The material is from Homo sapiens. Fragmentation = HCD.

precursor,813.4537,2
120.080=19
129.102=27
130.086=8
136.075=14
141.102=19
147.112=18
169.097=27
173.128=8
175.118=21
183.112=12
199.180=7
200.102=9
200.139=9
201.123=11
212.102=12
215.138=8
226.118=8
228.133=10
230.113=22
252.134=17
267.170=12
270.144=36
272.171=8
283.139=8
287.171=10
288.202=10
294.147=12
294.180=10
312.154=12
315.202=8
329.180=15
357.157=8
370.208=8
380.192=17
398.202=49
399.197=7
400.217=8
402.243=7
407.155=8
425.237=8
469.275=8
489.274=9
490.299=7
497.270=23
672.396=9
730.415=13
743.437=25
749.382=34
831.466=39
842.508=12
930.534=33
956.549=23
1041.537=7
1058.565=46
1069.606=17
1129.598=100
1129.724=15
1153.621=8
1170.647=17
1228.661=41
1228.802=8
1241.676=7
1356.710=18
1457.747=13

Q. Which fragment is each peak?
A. y1 +R (175.118) | y3 +VQ (402.243) | y4 +S (489.274) | y6 +LQ (730.415) | y7 +T (831.466) | y8 +V (930.534) | b2 +PA (169.097) | b3 +T (270.144) | b4 +Q (398.202) | b5 +V (497.270) | b3-H2O (252.134) | b4-H2O (380.192) | a2 (141.102) | a4 (370.208) | a5 (469.275) | int TQV (329.180) | int ATQV (400.217)

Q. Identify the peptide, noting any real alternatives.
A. PATQVAQVTLQSVQR
Certainty: 0.99